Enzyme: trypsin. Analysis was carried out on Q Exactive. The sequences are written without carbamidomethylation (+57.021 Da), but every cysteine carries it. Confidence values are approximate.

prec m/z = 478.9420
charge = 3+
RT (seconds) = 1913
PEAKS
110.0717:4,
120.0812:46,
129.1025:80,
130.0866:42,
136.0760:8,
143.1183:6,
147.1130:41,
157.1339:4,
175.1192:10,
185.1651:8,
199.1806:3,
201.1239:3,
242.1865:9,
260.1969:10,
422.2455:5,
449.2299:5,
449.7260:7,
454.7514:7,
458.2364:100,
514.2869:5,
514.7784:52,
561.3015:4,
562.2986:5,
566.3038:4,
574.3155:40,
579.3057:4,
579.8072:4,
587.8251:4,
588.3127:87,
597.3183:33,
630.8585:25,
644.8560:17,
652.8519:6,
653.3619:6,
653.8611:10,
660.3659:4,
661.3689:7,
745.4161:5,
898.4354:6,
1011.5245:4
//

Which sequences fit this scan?
LSRREGTDLFLK (prob. 99%)

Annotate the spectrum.
147.1130	y(1) +K
260.1969	y(2) +L
661.3689	y(11) 2+
201.1239	b(2) +LS
458.2364	b(8) 2+
514.7784	b(9) 2+ +L
588.3127	b(10) 2+ +F
644.8560	b(11) 2+ +L
129.1025	y(1)-H2O
130.0866	y(1)-NH3
242.1865	y(2)-H2O
652.8519	y(11)-NH3 2+
898.4354	b(8)-NH3
449.2299	b(8)-H2O 2+
449.7260	b(8)-NH3 2+
1011.5245	b(9)-NH3
579.3057	b(10)-H2O 2+
120.0812	imm F
579.8072	b(10)-H2O 2+ iso1